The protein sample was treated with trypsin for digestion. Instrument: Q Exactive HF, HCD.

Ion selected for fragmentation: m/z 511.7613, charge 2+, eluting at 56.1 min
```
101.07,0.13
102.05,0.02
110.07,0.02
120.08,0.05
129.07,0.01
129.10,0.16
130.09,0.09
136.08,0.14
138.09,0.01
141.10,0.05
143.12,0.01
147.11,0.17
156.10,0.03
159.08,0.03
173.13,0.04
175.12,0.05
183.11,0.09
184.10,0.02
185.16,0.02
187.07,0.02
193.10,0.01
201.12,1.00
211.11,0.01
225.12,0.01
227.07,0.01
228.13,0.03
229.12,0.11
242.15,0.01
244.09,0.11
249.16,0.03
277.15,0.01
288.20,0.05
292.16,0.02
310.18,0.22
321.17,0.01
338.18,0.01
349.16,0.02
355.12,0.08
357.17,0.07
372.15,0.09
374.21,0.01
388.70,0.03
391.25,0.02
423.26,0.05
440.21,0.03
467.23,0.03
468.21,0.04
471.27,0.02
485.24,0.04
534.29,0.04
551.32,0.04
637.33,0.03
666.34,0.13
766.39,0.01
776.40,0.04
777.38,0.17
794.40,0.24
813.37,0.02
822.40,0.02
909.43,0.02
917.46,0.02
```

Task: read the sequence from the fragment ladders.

The precursor is at m/z 511.7613, its charge is 2+, and its neutral mass is 1021.508 Da.

We read the y series from the C-terminus, starting from water plus a proton (19.018):
y1 147.11: +128.09 = K
y2 310.18: +163.07 = Y
y3 423.26: +113.08 = L/I
y4 551.32: +128.06 = Q
y5 666.34: +115.02 = D
y6 794.40: +128.06 = Q
Subtract the last y ion from the whole peptide (MH+): 228.12 = a gap that fits D + L/I, or E + V (order open)

b ladder as read from the N-terminus, with a proton (1.007) as the base:
b2 229.12: +228.11 = a gap that fits D + L/I, or E + V, or M + P (order open)
b3 357.17: +128.05 = Q

From these steps alone: <gap 228.11>QDQLYK. L = Leu or Ile.

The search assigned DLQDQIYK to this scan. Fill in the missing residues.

- DL: calculated 228.111, observed 228.11
Its calculated mass is 1021.508 Da, and the precursor gives 1021.508.

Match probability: 99%
Ion assignments: 101.07: Imm-Q, 129.10: y1-H2O, 130.09: y1-NH3, 136.08: Imm-Y, 147.11: y1, 201.12: a2, 211.11: b2-H2O, 229.12: b2, 242.15: int. LQ, 244.09: int. QD, 249.16: int. IY-CO, 277.15: int. IY, 292.16: y2-H2O, 310.18: y2, 357.17: b3, 372.15: int. QDQ, 388.70: y6-H2O^2, 423.26: y3, 485.24: int. LQDQ, 534.29: y4-NH3, 551.32: y4, 666.34: y5, 776.40: y6-H2O, 777.38: y6-NH3, 794.40: y6